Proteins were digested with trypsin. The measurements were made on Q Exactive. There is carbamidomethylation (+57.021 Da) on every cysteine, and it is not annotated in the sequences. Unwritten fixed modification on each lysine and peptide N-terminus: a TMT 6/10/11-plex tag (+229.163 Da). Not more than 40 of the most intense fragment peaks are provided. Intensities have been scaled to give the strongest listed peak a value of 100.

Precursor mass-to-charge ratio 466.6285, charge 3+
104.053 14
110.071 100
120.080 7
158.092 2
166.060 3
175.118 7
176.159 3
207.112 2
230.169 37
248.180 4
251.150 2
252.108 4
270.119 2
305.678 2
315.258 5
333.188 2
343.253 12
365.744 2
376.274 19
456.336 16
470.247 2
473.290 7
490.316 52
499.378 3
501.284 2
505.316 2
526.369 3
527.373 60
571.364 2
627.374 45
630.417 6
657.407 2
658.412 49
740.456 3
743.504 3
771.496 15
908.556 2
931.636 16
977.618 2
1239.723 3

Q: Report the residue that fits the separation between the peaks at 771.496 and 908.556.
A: Peak-to-peak difference 137.060; matches histidine (H), residue mass 137.059.

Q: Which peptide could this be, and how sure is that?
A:
1. LLAMIHNK [very high]

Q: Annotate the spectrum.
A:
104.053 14 imm M
110.071 100 imm H
120.080 7 none
158.092 2 none
166.060 3 none
175.118 7 none
176.159 3 none
207.112 2 none
230.169 37 whole tag
248.180 4 none
251.150 2 internal IH
252.108 4 internal HN
270.119 2 none
305.678 2 y3-NH3^2
315.258 5 a1
333.188 2 none
343.253 12 b1
365.744 2 none
376.274 19 y1
456.336 16 b2
470.247 2 none
473.290 7 y2-NH3
490.316 52 y2
499.378 3 a3
501.284 2 none
505.316 2 none
526.369 3 none
527.373 60 b3
571.364 2 none
627.374 45 y3
630.417 6 a4
657.407 2 none
658.412 49 b4
740.456 3 y4
743.504 3 a5
771.496 15 b5
908.556 2 b6
931.636 16 none
977.618 2 none
1239.723 3 none

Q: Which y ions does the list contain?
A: y1, y2, y3 and y4.